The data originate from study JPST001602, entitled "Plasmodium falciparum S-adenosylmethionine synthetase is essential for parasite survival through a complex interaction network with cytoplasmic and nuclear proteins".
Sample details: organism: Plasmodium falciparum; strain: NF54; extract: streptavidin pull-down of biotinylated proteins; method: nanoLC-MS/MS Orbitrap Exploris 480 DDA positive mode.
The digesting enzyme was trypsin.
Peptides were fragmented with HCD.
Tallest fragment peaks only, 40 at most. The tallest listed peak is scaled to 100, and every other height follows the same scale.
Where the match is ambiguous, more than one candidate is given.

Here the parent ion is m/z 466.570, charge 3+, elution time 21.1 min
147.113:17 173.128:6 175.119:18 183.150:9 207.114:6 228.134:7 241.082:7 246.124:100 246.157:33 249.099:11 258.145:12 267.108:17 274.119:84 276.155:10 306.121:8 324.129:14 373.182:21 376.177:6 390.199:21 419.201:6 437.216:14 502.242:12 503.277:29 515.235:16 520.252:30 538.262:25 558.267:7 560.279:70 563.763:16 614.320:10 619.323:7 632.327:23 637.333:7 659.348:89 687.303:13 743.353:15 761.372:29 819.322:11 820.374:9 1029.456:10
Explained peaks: 147.113: y(1); 249.099: b(2)-H2O; 258.145: y(2)-H2O; 267.108: b(2); 276.155: y(2); 306.121: b(3)-H2O; 324.129: b(3); 390.199: y(3); 419.201: b(4)-H2O; 437.216: b(4); 503.277: y(4); 520.252: b(5)-H2O; 538.262: b(5); 614.320: y(5)-H2O; 619.323: b(6)-H2O; 632.327: y(5); 637.333: b(6); 743.353: y(6)-H2O; 761.372: y(6)
Proposed peptide: EHGITVEELNEK
Assignment confidence: very high, 99%
Elemental formula: C59H96N16O23
Monoisotopic mass: 1396.6834 Da
Share of listed intensity explained: 36%
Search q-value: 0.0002
Order not fixed by the main ion series: E1-H2